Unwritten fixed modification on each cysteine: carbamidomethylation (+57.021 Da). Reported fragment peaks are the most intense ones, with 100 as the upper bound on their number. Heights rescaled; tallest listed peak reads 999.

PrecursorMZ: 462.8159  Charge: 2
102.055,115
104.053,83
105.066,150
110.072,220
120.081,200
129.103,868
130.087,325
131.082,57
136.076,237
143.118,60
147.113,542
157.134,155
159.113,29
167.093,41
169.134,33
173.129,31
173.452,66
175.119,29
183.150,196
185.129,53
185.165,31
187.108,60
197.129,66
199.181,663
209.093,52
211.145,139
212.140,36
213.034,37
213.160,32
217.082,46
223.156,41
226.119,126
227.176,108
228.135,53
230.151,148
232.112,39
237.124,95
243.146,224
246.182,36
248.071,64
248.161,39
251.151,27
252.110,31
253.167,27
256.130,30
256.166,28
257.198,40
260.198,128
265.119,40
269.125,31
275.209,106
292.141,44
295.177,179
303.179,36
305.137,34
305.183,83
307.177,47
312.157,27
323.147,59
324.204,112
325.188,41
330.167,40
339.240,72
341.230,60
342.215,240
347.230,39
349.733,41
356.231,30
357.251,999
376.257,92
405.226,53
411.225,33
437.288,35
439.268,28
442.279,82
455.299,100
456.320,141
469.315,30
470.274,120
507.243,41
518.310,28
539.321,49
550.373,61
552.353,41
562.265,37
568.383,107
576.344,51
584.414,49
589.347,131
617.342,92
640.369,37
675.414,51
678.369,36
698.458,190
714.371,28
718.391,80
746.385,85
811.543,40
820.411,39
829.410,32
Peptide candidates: {"LINKVPLK": "99%"}
Modifications: none; Explained intensity: 46%; Cleavages seen: 7 of 7; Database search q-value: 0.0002; Organism: Fusobacterium nucleatum; Precursor neutral mass: 923.617 Da; Stretches of unproven order: none
Fragment annotation: 129.103 -> y1-H2O; 130.087 -> y1-NH3; 147.113 -> y1; 199.181 -> a2; 227.176 -> b2; 260.198 -> y2; 339.240 -> y3-H2O; 342.215 -> internal NKV; 349.733 -> y6²⁺; 356.231 -> internal INK; 357.251 -> y3; 439.268 -> internal NKVP; 455.299 -> internal INKV; 456.320 -> y4; 469.315 -> b4; 550.373 -> b5-H2O; 568.383 -> b5; 584.414 -> y5; 698.458 -> y6; 811.543 -> y7
Probably co-isolated: AIREFETYTKK, 3+, precursor 462.59. Ions: 185.129 -> b2; 275.209 -> y2; 341.230 -> b3; 376.257 -> y3; 470.274 -> b4; 539.321 -> y4; 617.342 -> b5; 640.369 -> y5; 746.385 -> b6

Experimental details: The sample analysed here came from Fusobacterium nucleatum subsp. nucleatum ATCC 23726. Conditions of this sample: strain: ATCC 23726; material: cells; genome: NZ_CP028109.1. The sample was digested using trypsin. Which instrument and fragmentation? Orbitrap Fusion and HCD.